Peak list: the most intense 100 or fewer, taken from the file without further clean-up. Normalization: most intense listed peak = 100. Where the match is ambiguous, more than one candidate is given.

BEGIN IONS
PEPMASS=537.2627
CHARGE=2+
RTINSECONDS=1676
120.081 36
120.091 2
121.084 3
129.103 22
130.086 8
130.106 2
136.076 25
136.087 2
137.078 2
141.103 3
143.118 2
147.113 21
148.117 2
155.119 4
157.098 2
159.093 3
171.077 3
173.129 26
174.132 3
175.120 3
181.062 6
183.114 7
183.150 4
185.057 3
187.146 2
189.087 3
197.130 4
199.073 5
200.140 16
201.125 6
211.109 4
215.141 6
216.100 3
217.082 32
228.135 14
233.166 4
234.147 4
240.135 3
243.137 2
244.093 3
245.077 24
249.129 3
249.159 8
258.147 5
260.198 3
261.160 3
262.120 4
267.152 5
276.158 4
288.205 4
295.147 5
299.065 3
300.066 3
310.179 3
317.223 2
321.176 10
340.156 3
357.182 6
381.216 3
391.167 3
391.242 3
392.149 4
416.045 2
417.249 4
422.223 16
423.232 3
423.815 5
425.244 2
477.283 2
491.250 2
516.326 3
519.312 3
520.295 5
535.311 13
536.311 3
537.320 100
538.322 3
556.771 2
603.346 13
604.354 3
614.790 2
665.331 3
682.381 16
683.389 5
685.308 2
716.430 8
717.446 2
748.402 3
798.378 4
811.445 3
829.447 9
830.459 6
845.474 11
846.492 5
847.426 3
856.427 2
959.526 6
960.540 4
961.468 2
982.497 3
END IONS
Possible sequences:
1. DEFFITSSK - confident
Mods: none
Elemental formula: C49H72N10O17
Precursor error: +2.9 ppm
Backbone bonds with an ion: 7 of 8
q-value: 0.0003
Observed mass: 1072.511 Da
Order not shown by the fragments: D1-E2
Fragment assignments: imm(F) at 120.081, imm(F) isotope at 121.084, y1-H2O at 129.103, y1-NH3 at 130.086, y1-H2O isotope at 130.106, y1 at 147.113, y1 isotope at 148.117, a2 at 217.082, y2 at 234.147, b2 at 245.077, y3 at 321.176, b3 at 392.149, y4 at 422.223, y5 at 535.311, y5 isotope at 536.311, y6 at 682.381, y6 isotope at 683.389, y7-H2O at 811.445, y7 at 829.447

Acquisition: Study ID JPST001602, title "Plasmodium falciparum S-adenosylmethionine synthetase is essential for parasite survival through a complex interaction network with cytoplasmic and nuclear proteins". Protein cleavage by trypsin. Fragmentation = HCD.